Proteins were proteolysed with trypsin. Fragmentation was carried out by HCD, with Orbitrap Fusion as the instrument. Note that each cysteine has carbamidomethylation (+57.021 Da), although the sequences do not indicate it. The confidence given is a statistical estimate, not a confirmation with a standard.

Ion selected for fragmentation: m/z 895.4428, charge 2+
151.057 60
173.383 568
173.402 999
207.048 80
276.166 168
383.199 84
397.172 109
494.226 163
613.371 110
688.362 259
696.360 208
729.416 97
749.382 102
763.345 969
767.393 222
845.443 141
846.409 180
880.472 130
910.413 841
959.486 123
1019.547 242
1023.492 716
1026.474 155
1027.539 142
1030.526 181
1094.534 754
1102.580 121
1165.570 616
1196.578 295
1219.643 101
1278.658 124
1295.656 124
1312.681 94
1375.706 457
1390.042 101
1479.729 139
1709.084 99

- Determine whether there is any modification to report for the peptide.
  Yes; oxidation on M12.

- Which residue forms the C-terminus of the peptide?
  R, arginine.

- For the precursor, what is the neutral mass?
  The neutral mass is 1788.871 Da, from (m/z − 1.00728) × 2.

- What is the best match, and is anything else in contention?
  ELGDPLAALFPM[Oxidation]AGDTR, near certain

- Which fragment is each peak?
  [(763.345, "y7"), (910.413, "y8"), (1094.534, "y10"), (1023.492, "y9"), (1165.570, "y11"), (1375.706, "y13"), (688.362, "y13++"), (767.393, "b8"), (696.360, "b7"), (846.409, "y8-CH4SO"), (276.166, "y2"), (494.226, "b5-H2O"), (1027.539, "b10"), (880.472, "b9"), (1278.658, "y12"), (613.371, "int PLAALF"), (397.172, "b4-H2O"), (749.382, "b8-H2O")]

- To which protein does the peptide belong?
  Peptidase M20 dimerisation domain-containing protein (FEAC_27960, A0A0D8FQP2), residues 276 to 292.

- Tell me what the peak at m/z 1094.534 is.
  The signal at m/z 1094.534 corresponds to y10, namely the last 10 residues (ALFPMAGDTR), charge 1+.

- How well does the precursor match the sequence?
  Taking 895.4431 as the calculated m/z, the error equals -0.3 ppm.